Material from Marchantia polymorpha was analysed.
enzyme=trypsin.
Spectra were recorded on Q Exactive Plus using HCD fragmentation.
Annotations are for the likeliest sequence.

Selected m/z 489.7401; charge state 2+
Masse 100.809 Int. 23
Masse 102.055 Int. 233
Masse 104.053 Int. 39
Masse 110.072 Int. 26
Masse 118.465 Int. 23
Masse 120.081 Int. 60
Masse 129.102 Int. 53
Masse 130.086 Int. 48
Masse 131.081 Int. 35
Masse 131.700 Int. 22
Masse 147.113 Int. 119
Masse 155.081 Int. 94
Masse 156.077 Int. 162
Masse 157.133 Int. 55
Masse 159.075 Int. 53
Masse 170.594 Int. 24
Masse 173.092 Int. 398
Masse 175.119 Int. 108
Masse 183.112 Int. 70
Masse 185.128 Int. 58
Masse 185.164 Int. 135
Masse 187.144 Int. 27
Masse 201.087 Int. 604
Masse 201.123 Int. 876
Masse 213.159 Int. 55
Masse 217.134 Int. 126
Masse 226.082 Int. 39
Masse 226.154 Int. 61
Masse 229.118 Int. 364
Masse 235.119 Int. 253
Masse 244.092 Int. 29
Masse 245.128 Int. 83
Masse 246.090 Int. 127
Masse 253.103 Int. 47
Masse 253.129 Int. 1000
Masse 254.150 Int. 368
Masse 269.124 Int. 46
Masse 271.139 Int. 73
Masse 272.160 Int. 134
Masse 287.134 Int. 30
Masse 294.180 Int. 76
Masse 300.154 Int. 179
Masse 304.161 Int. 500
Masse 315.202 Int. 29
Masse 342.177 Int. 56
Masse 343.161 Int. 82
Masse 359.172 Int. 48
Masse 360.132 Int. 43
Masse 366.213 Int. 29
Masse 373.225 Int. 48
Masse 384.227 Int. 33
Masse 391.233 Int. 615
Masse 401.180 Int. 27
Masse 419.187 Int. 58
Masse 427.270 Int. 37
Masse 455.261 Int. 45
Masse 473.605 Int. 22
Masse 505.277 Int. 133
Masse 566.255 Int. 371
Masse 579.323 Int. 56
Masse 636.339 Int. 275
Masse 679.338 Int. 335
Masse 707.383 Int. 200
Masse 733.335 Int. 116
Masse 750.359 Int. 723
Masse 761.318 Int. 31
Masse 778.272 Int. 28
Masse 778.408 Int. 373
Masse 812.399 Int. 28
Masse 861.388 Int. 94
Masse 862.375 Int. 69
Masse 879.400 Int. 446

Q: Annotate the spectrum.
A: 102.055 is imm E | 104.053 is imm M | 120.081 is imm F | 129.102 is y1-H2O | 130.086 is y1-NH3 | 147.113 is y1 | 201.123 is a2 | 229.118 is b2 | 294.180 is y2 | 343.161 is b3 | 359.172 is int. NPF | 360.132 is int. NMN | 373.225 is y3-H2O | 391.233 is y3 | 505.277 is y4 | 733.335 is y6-NH3 | 750.359 is y6 | 861.388 is y7-H2O | 862.375 is y7-NH3 | 879.400 is y7

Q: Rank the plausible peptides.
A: VENMNPFK
Match confidence: 0.99
Other possibilities: none

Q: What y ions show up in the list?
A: y1, y2, y3, y4, y6 and y7.

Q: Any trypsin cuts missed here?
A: None were missed.

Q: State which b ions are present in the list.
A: b2 and b3.